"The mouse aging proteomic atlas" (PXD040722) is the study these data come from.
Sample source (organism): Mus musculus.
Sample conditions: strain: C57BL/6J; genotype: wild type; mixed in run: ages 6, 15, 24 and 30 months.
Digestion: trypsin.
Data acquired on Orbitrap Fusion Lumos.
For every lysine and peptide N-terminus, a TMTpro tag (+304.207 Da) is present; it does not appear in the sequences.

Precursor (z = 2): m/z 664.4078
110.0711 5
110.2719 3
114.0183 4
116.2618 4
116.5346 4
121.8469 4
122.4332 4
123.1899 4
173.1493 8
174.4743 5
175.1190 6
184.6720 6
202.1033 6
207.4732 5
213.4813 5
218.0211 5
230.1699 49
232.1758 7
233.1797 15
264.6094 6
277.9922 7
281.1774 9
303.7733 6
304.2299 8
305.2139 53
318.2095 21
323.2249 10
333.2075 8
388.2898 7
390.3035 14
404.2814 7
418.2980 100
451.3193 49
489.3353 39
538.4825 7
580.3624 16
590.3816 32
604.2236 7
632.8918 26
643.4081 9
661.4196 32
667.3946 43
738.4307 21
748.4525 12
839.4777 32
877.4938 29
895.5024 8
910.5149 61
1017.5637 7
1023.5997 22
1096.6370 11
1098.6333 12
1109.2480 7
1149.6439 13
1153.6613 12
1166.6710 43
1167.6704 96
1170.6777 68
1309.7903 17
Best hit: IATASEK
Certainty: probable, 85%
Not ruled out: LATASEK, unlikely, 15%
The I/L forms fit the peaks equally well.
Modifications: only the fixed ones; Molecular formula: C46[13C]14H104N10[15N]4O18; Calculated monoisotopic mass: 1326.8004 Da; Mass error: +0.5 ppm; Intensity explained: 48%; Cleavages seen: 6 of 6; Observed mass: 1326.801 Da; Residues the ladder does not order: none
Fragment assignments for the first candidate: y_1 (451.32) | y_2 (580.36) | y_3 (667.39) | y_4 (738.43) | y_5 (839.48) | y_6 (910.51) | b_1 (418.30) | b_2 (489.34) | b_3 (590.38) | b_4 (661.42) | b_5 (748.45) | b_6 (877.49) | b_4-H2O (643.41) | a_1 (390.30) | whole tag (305.21)